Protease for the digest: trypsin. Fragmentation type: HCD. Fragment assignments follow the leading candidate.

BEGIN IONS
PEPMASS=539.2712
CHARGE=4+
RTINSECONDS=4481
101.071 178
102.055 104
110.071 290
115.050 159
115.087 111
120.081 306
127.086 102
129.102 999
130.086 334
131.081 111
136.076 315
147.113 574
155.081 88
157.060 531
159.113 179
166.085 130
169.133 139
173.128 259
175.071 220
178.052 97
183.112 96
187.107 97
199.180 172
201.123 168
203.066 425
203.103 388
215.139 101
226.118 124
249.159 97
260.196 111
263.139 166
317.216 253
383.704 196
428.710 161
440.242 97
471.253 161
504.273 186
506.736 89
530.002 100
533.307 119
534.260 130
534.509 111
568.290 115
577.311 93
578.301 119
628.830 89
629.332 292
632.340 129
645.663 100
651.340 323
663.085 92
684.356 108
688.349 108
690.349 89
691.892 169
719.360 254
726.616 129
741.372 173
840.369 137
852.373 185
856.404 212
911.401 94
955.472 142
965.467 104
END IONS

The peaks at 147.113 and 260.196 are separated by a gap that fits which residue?
The observed gap, 113.083, agrees with the residue mass of leucine or isoleucine (L/I), 113.084.

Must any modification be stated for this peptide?
Yes, the following: deamidation on N15.

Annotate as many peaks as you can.
y1 147.113
y2 260.196
y3 317.216
y3²⁺ 159.113
y7 719.360
y8 856.404
y8²⁺ 428.710
y9 955.472
y11²⁺ 578.301
y12²⁺ 628.830
y14²⁺ 741.372
y18³⁺ 632.340
y19³⁺ 651.340
b2 203.066
y1-H2O 129.102
y1-NH3 130.086
y13-NH3²⁺ 684.356
a2 175.071
immonium Q 101.071
immonium E 102.055
immonium H 110.071

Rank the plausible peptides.
SDGGVKEPQTTVVHN(deam)ATDGIK
Confidence in the match: 0.90

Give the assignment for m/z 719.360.
The ion y7 gives the peak at m/z 719.360; it corresponds to the last 7 residues (NATDGIK), charge 1+.

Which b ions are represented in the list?
b2.

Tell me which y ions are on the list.
y1, y2, y3, y7, y8, y9, y11, y12, y14, y18 and y19.

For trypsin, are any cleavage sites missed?
The count is 1, after K6.